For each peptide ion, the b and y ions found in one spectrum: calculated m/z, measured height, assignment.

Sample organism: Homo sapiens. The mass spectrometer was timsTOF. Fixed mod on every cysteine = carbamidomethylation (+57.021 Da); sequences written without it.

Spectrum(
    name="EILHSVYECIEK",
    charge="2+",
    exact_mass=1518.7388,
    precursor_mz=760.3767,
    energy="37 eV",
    msms=[
    (493.277,1.00,"b4"),
    (580.309,0.80,"b5"),
    (679.377,0.66,"b6"),
    (389.239,0.62,"y3"),
    (243.134,0.48,"b2"),
    (549.270,0.46,"y4"),
    (276.155,0.45,"y2"),
    (1027.476,0.42,"y8"),
    (971.483,0.33,"b8"),
    (841.376,0.27,"y6"),
    (1131.514,0.26,"b9"),
    (842.441,0.24,"b7"),
    (1164.535,0.24,"y9"),
    (1373.641,0.23,"b11"),
    (678.313,0.20,"y5"),
    (940.444,0.20,"y7"),
    (1277.620,0.12,"y10")
]
)

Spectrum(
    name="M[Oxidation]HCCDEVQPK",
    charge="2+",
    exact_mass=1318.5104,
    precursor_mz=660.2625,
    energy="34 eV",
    msms=[
    (1035.423,1.00,"y8"),
    (875.393,0.60,"y7"),
    (285.102,0.43,"b2"),
    (244.166,0.33,"y2"),
    (1076.359,0.29,"b8"),
    (471.293,0.28,"y4"),
    (720.190,0.28,"b5"),
    (600.335,0.26,"y5"),
    (445.132,0.24,"b3"),
    (715.362,0.16,"y6"),
    (849.232,0.13,"b6"),
    (1172.482,0.13,"y9"),
    (948.301,0.13,"b7")
]
)

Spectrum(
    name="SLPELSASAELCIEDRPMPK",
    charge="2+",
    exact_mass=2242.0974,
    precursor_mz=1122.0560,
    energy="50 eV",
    msms=[
    (427.219,1.00,"b4"),
    (1145.544,0.58,"y9"),
    (985.484,0.29,"b10"),
    (628.360,0.24,"y5"),
    (743.387,0.24,"y6"),
    (985.514,0.23,"y8")
]
)

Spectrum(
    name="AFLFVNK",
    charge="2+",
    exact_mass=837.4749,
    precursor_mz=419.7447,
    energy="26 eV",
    msms=[
    (620.377,1.00,"y5"),
    (261.156,0.59,"y2"),
    (507.293,0.56,"y4"),
    (360.224,0.38,"y3"),
    (767.445,0.37,"y6"),
    (219.113,0.27,"b2"),
    (578.334,0.22,"b5")
]
)

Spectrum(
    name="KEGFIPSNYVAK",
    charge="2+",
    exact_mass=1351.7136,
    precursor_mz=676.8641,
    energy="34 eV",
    msms=[
    (462.235,1.00,"b4"),
    (778.409,0.57,"y7"),
    (1206.615,0.56,"b11"),
    (575.319,0.50,"b5"),
    (1135.578,0.42,"b10"),
    (317.218,0.38,"y3"),
    (681.357,0.38,"y6"),
    (480.282,0.36,"y4"),
    (258.145,0.33,"b2"),
    (891.493,0.29,"y8"),
    (873.446,0.26,"b8"),
    (1036.510,0.25,"b9"),
    (594.325,0.23,"y5"),
    (1095.583,0.21,"y10"),
    (1038.562,0.16,"y9"),
    (1224.626,0.15,"y11")
]
)

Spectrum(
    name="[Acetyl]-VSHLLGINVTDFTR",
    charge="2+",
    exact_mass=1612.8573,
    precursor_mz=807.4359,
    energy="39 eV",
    msms=[
    (479.261,1.00,"b4"),
    (1022.527,0.98,"y9"),
    (592.345,0.97,"b5"),
    (649.367,0.82,"b6"),
    (1248.695,0.69,"y11"),
    (762.451,0.69,"b7"),
    (1135.611,0.66,"y10"),
    (1338.705,0.60,"b12"),
    (538.262,0.47,"y4"),
    (366.177,0.44,"b3"),
    (423.235,0.42,"y3"),
    (965.505,0.42,"y8"),
    (852.421,0.33,"y7"),
    (1076.610,0.31,"b10"),
    (876.494,0.27,"b8"),
    (975.562,0.25,"b9"),
    (1385.754,0.23,"y12"),
    (639.310,0.23,"y5"),
    (738.378,0.23,"y6"),
    (1191.637,0.21,"b11")
]
)

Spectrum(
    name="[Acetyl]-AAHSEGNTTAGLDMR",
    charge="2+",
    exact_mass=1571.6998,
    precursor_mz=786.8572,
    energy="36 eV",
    msms=[
    (1035.489,1.00,"y10"),
    (538.226,0.86,"b5"),
    (864.424,0.75,"y8"),
    (306.159,0.72,"y2"),
    (763.377,0.72,"y7"),
    (322.151,0.70,"b3"),
    (1152.528,0.66,"b12"),
    (1267.555,0.65,"b13"),
    (1164.531,0.56,"y11"),
    (709.290,0.49,"b7"),
    (662.329,0.46,"y6"),
    (591.292,0.43,"y5"),
    (1388.622,0.39,"y13"),
    (1251.563,0.33,"y12"),
    (982.422,0.33,"b10"),
    (978.467,0.30,"y9"),
    (911.385,0.21,"b9"),
    (1459.659,0.21,"y14")
]
)

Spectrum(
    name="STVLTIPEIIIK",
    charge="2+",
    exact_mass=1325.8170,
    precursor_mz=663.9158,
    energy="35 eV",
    msms=[
    (712.460,1.00,"y6"),
    (926.592,0.53,"y8"),
    (1039.676,0.33,"y9"),
    (825.544,0.32,"y7"),
    (401.239,0.19,"b4"),
    (373.281,0.16,"y3"),
    (288.155,0.12,"b3"),
    (260.197,0.09,"y2"),
    (1180.719,0.07,"b11"),
    (615.408,0.07,"y5"),
    (502.287,0.07,"b5"),
    (486.365,0.07,"y4"),
    (712.424,0.05,"b7"),
    (615.371,0.05,"b6"),
    (1239.792,0.04,"y11"),
    (841.467,0.03,"b8"),
    (1067.635,0.03,"b10"),
    (1138.745,0.03,"y10")
]
)

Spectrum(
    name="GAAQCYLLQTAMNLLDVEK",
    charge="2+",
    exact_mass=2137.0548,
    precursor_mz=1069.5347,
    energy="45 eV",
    msms=[
    (764.340,1.00,"b7"),
    (488.192,0.71,"b5"),
    (490.251,0.64,"y4"),
    (375.224,0.63,"y3"),
    (603.335,0.63,"y5"),
    (877.424,0.61,"b8"),
    (961.502,0.55,"y8"),
    (1032.539,0.50,"y9"),
    (716.419,0.38,"y6"),
    (1106.530,0.37,"b10"),
    (830.462,0.36,"y7"),
    (651.256,0.34,"b6"),
    (1005.482,0.33,"b9"),
    (1133.587,0.28,"y10"),
    (1261.646,0.27,"y11"),
    (1374.730,0.26,"y12"),
    (1177.567,0.22,"b11"),
    (1648.819,0.17,"b15")
]
)